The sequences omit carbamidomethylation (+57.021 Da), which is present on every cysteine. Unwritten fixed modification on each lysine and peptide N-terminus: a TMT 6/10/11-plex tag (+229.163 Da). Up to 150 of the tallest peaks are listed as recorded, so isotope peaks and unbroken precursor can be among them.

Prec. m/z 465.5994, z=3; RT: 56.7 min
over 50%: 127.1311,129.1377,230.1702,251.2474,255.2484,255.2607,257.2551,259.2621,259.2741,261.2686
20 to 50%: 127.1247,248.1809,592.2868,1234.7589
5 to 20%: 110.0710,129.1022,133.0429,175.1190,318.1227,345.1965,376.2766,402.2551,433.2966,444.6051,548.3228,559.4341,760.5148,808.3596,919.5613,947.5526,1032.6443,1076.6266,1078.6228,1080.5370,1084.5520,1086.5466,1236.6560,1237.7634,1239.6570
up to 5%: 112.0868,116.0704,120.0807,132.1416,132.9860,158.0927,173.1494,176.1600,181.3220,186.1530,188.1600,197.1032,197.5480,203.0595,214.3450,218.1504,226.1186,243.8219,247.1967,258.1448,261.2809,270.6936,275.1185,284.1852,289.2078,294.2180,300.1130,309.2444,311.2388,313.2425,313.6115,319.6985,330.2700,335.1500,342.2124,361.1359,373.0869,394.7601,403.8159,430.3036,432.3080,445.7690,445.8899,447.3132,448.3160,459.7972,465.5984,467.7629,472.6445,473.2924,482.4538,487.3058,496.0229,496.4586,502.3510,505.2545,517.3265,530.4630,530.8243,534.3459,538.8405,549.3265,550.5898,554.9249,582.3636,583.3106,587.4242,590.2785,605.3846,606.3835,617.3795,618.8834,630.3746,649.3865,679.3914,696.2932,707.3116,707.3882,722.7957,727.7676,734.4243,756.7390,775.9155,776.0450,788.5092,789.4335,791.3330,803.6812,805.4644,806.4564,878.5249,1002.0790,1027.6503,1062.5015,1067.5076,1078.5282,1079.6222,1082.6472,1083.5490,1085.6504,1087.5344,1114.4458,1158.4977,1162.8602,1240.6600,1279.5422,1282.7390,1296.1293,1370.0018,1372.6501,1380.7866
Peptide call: KTDSGICR
Probability: 90%
Other candidates: none
Formula: C52[13C]8H105N15[15N]2O18S; Theoretical neutral mass: 1393.7753 Da; Error: +0.7 ppm; Intensity explained: 26%; Bonds covered: 7 of 7; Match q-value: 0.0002; Stretches of unproven order: none
Marked peaks: [(112.0868, "imm(R-NH3)"), (127.1247, "tag reporter"), (127.1311, "tag reporter"), (129.1377, "tag reporter"), (133.0429, "imm(C(cam))"), (158.0927, "y1-NH3"), (175.1190, "y1"), (230.1702, "tag ion"), (294.2180, "b1^2"), (318.1227, "y2-NH3"), (335.1500, "y2"), (402.2551, "b3^2"), (445.7690, "b4^2"), (465.5984, "p^3"), (505.2545, "y4"), (530.8243, "b6^2"), (559.4341, "a1"), (587.4242, "b1"), (592.2868, "y5"), (707.3116, "y6"), (791.3330, "y7-NH3"), (808.3596, "y7"), (919.5613, "a5"), (947.5526, "b5")]

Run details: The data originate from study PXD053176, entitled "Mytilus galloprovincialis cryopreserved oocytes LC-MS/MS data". The sample was taken from Mytilus galloprovincialis. Sample details: material: oocytes; multiplexed conditions: seawater control, DMSO 1.5 M, ethylene glycol 1.5 M, each cryoprotectant with flash freezing or monitored slow freezing; fraction: 5. Cleavage enzyme: trypsin. Analysis was carried out on LTQ Orbitrap Elite.